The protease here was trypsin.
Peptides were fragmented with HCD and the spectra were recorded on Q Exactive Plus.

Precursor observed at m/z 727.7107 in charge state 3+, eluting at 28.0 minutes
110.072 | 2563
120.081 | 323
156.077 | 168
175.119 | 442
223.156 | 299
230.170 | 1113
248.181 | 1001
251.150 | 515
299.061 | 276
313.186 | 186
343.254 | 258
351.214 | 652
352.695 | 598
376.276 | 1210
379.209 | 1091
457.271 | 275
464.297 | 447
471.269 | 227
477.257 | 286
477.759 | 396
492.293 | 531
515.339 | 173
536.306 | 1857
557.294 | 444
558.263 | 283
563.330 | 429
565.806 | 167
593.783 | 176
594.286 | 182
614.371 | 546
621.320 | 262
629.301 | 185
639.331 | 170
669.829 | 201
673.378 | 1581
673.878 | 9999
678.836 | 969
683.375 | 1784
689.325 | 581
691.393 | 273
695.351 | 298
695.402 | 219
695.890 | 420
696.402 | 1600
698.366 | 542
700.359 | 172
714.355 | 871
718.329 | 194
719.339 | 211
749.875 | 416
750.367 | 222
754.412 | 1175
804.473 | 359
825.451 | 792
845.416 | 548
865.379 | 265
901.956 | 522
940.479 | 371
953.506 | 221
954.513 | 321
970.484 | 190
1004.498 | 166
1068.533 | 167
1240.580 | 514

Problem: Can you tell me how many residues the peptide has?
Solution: Residues: 18.

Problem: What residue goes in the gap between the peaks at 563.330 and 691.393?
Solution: A difference of 128.063 is observed; it matches glutamine (Q), residue mass 128.059.

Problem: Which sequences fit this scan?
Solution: AGLHLAQLHGDQDAAFC[Carbamidomethyl]K[TMT6plex]
Chance of being right: 99%

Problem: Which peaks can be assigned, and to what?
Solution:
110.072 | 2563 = Imm-H
120.081 | 323 = Imm-F
156.077 | 168 = ?
175.119 | 442 = ?
223.156 | 299 = internal LH-CO
230.170 | 1113 = cleaved tag
248.181 | 1001 = ?
251.150 | 515 = internal LH
299.061 | 276 = ?
313.186 | 186 = internal LAQ
343.254 | 258 = ?
351.214 | 652 = a4
352.695 | 598 = ?
376.276 | 1210 = y1
379.209 | 1091 = b4
457.271 | 275 = ?
464.297 | 447 = a5
471.269 | 227 = b9++
477.257 | 286 = ?
477.759 | 396 = ?
492.293 | 531 = b5
515.339 | 173 = ?
536.306 | 1857 = y2
557.294 | 444 = b11++
558.263 | 283 = ?
563.330 | 429 = b6
565.806 | 167 = ?
593.783 | 176 = ?
594.286 | 182 = ?
614.371 | 546 = ?
621.320 | 262 = b12++
629.301 | 185 = ?
639.331 | 170 = ?
669.829 | 201 = b13-H2O++
673.378 | 1581 = b7-H2O
673.878 | 9999 = ?
678.836 | 969 = b13++
683.375 | 1784 = y3
689.325 | 581 = y10++
691.393 | 273 = b7
695.351 | 298 = ?
695.402 | 219 = ?
695.890 | 420 = ?
696.402 | 1600 = ?
698.366 | 542 = ?
700.359 | 172 = ?
714.355 | 871 = b14++
718.329 | 194 = ?
719.339 | 211 = ?
749.875 | 416 = b15++
750.367 | 222 = ?
754.412 | 1175 = y4
804.473 | 359 = b8
825.451 | 792 = y5
845.416 | 548 = y13++
865.379 | 265 = ?
901.956 | 522 = y14++
940.479 | 371 = y6
953.506 | 221 = ?
954.513 | 321 = ?
970.484 | 190 = y15++
1004.498 | 166 = ?
1068.533 | 167 = y7
1240.580 | 514 = y9

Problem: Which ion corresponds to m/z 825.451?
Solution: Assignment for m/z 825.451: y5, i.e. the last 5 residues (AAFCK), charge 1+.

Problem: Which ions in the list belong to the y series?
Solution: y1, y2, y3, y4, y5, y6, y7, y9, y10, y13, y14 and y15.